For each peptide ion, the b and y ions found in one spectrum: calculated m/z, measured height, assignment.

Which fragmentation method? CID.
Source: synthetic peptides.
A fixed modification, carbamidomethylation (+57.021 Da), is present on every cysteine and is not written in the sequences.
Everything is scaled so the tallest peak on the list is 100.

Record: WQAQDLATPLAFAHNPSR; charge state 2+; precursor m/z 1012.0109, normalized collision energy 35
'315.145','4.00'[b2] '359.204','7.00'[y3] '386.182','2.00'[b3] '473.247','10.00'[y4] '514.241','2.00'[b4]
'555.296','1.00'[y10++] '605.820','1.00'[y11++] '610.306','13.00'[y5] '629.268','6.00'[b5] '641.339','1.00'[y12++]
'681.343','17.00'[y6] '697.881','4.00'[y13++] '742.352','3.00'[b6] '755.394','2.00'[y14++] '775.891','2.00'[b14++]
'813.389','6.00'[b7] '819.423','4.00'[y15++] '828.411','16.00'[y7] '854.942','31.01'[y16++] '881.439','4.00'[b16++]
'899.448','15.00'[y8] '914.437','8.00'[b8] '918.971','4.00'[y17++] '924.955','3.00'[b17++] '1109.585','100.00'[y10]
'1124.573','2.00'[b10] '1195.611','4.00'[b11] '1210.633','56.98'[y11] '1281.670','36.01'[y12] '1342.679','2.00'[b12]
'1394.754','28.00'[y13] '1413.716','2.00'[b13] '1509.781','9.00'[y14] '1550.775','7.00'[b14] '1637.839','4.00'[y15]
'1664.818','15.00'[b15] '1708.877','8.00'[y16] '1848.903','2.00'[b17]

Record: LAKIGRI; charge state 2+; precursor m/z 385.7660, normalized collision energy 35
'132.102','6.00'[y1] '185.128','7.00'[b2] '288.203','2.00'[y2] '293.705','50.00'[y5++] '313.223','5.00'[b3]
'320.219','11.00'[b6++] '329.224','100.00'[y6++] '345.224','20.00'[y3] '426.307','11.00'[b4] '458.309','35.01'[y4]
'586.404','18.01'[y5] '639.430','20.00'[b6] '657.441','4.00'[y6]

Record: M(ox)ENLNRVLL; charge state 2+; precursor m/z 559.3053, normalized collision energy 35
'245.186','15.00'[y2] '277.085','4.00'[b2] '344.254','2.00'[y3] '387.682','5.00'[b6++] '391.128','5.00'[b3]
'421.266','2.00'[y7++] '437.216','42.99'[b7++] '485.788','16.00'[y8++] '493.758','100.00'[b8++] '500.355','6.00'[y4]
'504.212','6.00'[b4] '614.398','8.00'[y5] '618.255','3.00'[b5] '727.482','4.00'[y6] '774.356','7.00'[b6]
'841.525','7.00'[y7] '873.425','38.99'[b7] '970.568','6.00'[y8] '986.509','5.00'[b8]

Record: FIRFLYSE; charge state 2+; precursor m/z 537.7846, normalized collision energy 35
'235.092','54.00'[y2] '261.160','9.00'[b2] '398.156','40.99'[y3] '407.708','3.00'[y6++] '417.261','20.00'[b3]
'420.742','3.00'[b6++] '464.250','18.99'[y7++] '511.240','4.00'[y4] '564.329','4.00'[b4] '658.308','12.00'[y5]
'677.413','74.02'[b5] '814.409','33.01'[y6] '840.477','100.00'[b6] '927.493','40.99'[y7]

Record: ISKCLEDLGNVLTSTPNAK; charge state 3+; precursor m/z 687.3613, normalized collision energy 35
'329.218','2.00'[b3] '416.232','3.00'[y8++] '423.705','1.00'[b7++] '429.246','26.00'[y4] '465.766','4.00'[y9++]
'480.247','3.00'[b8++] '489.249','1.00'[b4] '508.758','3.00'[b9++] '522.788','2.00'[y10++] '530.293','25.00'[y5]
'551.299','5.00'[y11++] '565.779','11.00'[b10++] '602.333','4.00'[b5] '607.841','14.00'[y12++] '615.313','75.98'[b11++]
'617.325','45.00'[y6] '665.354','4.00'[y13++] '671.855','66.99'[b12++] '718.373','100.00'[y7] '722.379','32.01'[b13++]
'729.875','1.00'[y14++] '731.376','7.00'[b6] '765.895','15.00'[b14++] '816.419','17.00'[b15++] '831.457','89.99'[y8]
'846.403','9.00'[b7] '866.433','3.00'[y16++] '921.967','3.00'[b17++] '930.525','9.00'[y9] '957.485','9.00'[b18++]
'959.487','8.00'[b8] '973.996','4.00'[y18++] '1016.508','4.00'[b9] '1044.568','2.00'[y10] '1101.590','4.00'[y11]
'1130.551','5.00'[b10] '1214.674','1.00'[y12] '1229.620','7.00'[b11]

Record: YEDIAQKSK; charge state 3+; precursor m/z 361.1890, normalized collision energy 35
'147.113','6.00'[y1] '234.145','2.00'[y2] '245.653','2.00'[y4++] '281.171','6.00'[y5++] '293.113','17.00'[b2]
'337.713','20.00'[y6++] '395.227','100.00'[y7++] '408.140','8.00'[b3] '459.748','68.02'[y8++] '468.227','10.00'[b8++]
'490.298','9.00'[y4] '521.224','5.00'[b4] '561.336','9.00'[y5] '592.261','1.00'[b5] '674.420','1.00'[y6]

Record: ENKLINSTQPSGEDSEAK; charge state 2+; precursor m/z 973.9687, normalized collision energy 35
'434.225','12.50'[y4] '485.272','5.55'[b4] '549.251','6.95'[y5] '598.356','6.95'[b5] '678.294','2.78'[y6]
'712.399','2.78'[b6] '735.316','6.95'[y7] '799.431','1.39'[b7] '822.348','4.17'[y8] '852.426','15.28'[y16++]
'865.397','5.55'[b16++] '900.479','6.95'[b8] '909.447','19.45'[y17++] '919.400','100.00'[y9] '1028.537','16.66'[b9]
'1047.459','6.95'[y10] '1148.507','12.50'[y11] '1212.622','1.39'[b11] '1235.539','22.22'[y12] '1349.582','40.28'[y13]
'1398.686','2.78'[b13] '1462.666','22.22'[y14] '1513.713','11.11'[b14] '1575.750','8.33'[y15] '1729.787','5.55'[b16]
'1800.825','1.39'[b17]